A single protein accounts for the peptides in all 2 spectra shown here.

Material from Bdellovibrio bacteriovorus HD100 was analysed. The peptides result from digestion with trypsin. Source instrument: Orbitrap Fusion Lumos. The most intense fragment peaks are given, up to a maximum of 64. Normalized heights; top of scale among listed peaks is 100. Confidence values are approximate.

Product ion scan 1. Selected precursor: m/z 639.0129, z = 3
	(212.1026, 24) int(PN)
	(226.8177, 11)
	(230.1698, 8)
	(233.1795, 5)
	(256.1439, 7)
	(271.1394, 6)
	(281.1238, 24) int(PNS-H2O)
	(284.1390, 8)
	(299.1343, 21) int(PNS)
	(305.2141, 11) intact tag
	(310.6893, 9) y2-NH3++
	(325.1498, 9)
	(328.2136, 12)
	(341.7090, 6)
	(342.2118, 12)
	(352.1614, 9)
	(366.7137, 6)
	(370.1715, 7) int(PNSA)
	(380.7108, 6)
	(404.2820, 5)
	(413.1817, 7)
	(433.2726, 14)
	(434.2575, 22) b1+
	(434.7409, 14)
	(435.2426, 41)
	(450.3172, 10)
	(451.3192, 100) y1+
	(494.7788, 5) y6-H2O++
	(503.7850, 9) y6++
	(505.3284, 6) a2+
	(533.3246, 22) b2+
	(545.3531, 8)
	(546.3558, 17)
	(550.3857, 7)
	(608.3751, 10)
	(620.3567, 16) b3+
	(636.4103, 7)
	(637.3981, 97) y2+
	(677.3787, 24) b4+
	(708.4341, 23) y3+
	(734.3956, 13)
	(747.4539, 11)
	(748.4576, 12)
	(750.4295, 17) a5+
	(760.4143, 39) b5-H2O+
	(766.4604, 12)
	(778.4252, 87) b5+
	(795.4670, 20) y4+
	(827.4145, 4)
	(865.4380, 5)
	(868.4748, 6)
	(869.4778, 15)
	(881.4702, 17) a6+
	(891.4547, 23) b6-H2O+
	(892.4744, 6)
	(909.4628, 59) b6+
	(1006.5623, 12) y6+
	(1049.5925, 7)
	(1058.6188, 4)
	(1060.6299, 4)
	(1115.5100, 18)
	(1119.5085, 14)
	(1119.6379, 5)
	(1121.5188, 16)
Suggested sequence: (+304.21)-EVSGTMPNSAWK(+304.21)
Est. probability: 99%

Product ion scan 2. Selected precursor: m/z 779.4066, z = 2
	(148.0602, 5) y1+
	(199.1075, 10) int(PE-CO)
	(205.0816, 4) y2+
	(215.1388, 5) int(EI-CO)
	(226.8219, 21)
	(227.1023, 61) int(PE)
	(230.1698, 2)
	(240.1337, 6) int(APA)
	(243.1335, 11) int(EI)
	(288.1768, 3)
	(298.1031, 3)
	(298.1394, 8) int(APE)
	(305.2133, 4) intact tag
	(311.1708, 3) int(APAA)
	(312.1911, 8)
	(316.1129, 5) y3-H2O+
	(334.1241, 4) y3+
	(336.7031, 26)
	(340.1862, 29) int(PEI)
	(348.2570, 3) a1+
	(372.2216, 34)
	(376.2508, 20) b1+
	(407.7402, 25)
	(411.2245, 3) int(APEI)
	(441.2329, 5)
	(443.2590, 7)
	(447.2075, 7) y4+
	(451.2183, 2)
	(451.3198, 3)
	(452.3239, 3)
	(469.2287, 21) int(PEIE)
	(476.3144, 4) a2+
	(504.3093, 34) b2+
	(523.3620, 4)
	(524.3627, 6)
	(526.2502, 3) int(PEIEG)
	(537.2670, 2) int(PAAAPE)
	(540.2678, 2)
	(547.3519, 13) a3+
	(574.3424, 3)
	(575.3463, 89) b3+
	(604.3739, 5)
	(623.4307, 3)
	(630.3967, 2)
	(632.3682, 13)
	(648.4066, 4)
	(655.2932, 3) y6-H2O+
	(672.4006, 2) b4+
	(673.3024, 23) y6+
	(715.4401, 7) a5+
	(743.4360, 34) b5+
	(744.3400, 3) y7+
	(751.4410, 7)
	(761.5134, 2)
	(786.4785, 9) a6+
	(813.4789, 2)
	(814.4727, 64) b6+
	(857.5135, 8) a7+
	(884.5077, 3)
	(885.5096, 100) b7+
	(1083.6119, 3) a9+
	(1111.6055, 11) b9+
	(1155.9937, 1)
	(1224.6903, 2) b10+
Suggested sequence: (+304.21)-AQAPAAAPEIEGE
Est. probability: 99%

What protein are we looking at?
Penicillin-binding protein (Bd2460, Q6MKD9).

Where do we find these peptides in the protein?
EVSGTMPNSAWK (431-442), AQAPAAAPEIEGE (649-661).

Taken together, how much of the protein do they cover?
Covered: 25 of 661 residues = 4%.